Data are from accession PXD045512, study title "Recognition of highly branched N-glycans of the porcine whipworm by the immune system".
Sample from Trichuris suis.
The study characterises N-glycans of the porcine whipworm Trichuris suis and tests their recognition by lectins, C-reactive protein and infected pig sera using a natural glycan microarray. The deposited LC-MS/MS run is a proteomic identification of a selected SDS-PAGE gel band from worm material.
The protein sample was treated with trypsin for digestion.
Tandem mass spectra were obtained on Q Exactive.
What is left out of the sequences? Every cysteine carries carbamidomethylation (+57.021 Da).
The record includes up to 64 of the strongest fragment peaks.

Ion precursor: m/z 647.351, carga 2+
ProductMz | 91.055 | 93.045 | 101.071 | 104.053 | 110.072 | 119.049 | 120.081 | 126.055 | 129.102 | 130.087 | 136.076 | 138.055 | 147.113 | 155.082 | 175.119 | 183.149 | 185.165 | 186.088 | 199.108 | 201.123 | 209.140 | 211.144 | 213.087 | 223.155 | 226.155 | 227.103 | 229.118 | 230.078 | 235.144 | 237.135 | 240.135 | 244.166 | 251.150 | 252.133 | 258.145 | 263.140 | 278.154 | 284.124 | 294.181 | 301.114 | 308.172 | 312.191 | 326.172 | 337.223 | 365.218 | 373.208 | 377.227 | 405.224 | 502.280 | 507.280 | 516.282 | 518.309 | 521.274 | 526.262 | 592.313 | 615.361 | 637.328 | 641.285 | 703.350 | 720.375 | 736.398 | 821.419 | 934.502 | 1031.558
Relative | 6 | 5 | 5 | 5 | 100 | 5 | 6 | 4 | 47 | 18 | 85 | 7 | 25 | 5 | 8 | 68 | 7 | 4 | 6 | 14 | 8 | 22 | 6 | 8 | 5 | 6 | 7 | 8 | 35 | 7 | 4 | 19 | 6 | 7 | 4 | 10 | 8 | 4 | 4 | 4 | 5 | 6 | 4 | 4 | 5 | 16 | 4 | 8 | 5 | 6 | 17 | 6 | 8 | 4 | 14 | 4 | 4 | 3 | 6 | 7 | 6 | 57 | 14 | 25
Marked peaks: {"147.113": "y1+", "278.154": "y2+", "377.227": "y3+", "521.274": "y5+", "592.313": "y6+", "720.375": "y7+", "821.419": "y8+", "934.502": "y9+", "1031.558": "y10+", "516.282": "y10++", "263.140": "b2+", "129.102": "y1-H2O+", "130.087": "y1-NH3+", "703.350": "y7-NH3+", "507.280": "y10-H2O++", "235.144": "a2+", "183.149": "internal-PI-CO", "211.144": "internal-PI", "294.181": "internal-PIT-H2O", "312.191": "internal-PIT", "101.071": "Imm-Q", "104.053": "Imm-M", "136.076": "Imm-Y"}
Best hit: VYPITQAGSVMK (99%)
Modifications: none | Formula: C58H96N14O17S | Backbone bonds with an ion: 9 of 11 | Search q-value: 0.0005 | Protein match: Enoyl reductase (ER) domain-containing protein (M513_08999, A0A085LYW4) | Protein positions: 335-346 | Protein's organism: Trichuris suis